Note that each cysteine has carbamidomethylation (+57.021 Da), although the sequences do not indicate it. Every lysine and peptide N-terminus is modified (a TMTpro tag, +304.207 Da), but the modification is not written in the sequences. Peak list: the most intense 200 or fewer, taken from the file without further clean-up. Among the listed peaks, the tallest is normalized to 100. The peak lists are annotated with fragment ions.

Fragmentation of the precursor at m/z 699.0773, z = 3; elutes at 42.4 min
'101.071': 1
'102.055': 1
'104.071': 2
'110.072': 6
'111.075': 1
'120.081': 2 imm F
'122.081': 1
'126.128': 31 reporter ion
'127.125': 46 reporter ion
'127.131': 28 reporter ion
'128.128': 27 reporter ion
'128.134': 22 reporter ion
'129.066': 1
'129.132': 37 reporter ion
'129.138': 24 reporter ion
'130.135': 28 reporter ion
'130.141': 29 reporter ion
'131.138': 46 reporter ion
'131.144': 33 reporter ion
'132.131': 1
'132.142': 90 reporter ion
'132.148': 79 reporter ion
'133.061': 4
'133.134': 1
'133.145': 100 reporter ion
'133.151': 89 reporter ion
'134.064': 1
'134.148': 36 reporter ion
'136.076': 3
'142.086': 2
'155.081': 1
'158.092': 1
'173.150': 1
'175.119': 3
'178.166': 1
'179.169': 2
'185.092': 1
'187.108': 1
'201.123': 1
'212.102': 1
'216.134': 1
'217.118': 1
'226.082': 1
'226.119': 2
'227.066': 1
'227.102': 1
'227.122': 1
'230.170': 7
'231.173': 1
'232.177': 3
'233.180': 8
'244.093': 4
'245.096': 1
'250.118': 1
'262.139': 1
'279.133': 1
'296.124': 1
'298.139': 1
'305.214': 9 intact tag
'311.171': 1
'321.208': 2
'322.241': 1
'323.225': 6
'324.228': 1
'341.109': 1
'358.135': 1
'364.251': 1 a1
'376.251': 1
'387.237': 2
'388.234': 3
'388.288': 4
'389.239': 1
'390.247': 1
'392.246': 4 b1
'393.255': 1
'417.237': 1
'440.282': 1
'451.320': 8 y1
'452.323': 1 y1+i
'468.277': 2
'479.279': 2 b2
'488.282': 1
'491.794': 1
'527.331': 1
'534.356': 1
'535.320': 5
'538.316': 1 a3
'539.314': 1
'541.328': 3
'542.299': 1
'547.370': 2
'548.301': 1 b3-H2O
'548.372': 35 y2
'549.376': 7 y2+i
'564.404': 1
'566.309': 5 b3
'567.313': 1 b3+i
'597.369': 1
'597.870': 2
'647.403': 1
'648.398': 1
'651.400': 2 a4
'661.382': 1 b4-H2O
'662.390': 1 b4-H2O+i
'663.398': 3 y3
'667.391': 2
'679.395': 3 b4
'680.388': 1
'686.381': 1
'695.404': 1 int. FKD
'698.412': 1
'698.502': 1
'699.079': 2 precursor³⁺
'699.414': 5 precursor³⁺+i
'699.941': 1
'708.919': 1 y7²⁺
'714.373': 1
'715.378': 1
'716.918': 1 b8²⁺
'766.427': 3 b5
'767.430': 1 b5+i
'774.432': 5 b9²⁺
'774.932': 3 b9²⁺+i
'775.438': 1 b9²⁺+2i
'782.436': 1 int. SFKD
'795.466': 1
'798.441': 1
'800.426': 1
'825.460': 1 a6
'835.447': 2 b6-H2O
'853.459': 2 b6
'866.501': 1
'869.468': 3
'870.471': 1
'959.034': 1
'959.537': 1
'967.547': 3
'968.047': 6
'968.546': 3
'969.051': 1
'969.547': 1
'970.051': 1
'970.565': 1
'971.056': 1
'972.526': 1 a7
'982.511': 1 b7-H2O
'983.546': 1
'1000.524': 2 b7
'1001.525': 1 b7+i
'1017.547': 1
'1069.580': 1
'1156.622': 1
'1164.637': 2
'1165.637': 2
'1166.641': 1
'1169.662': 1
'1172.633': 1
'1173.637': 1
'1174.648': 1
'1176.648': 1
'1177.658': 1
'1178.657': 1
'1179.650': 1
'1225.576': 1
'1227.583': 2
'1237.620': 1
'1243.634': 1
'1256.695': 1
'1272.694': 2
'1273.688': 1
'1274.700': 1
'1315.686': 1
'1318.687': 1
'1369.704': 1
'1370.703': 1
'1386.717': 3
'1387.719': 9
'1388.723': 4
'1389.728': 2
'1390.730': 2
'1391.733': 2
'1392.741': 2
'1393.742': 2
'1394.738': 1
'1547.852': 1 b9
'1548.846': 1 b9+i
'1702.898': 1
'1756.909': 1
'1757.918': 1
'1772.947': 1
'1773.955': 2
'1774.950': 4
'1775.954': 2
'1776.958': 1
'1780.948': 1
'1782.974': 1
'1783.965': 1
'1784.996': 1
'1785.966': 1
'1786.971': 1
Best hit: SSSISSFKDPK
ID confidence: very strong
Modified residues: only the fixed ones | Theoretical neutral mass: 2094.2143 Da | Error: -2.0 ppm | Explained intensity: 79% | Bond coverage: 10 of 10 | Protein's organism: Homo sapiens | Order taken from the database: none

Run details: The sample under study is from Homo sapiens. The sample: strain: PC3; fraction: 17. Digest: trypsin. Data were collected with HCD fragmentation on Q Exactive.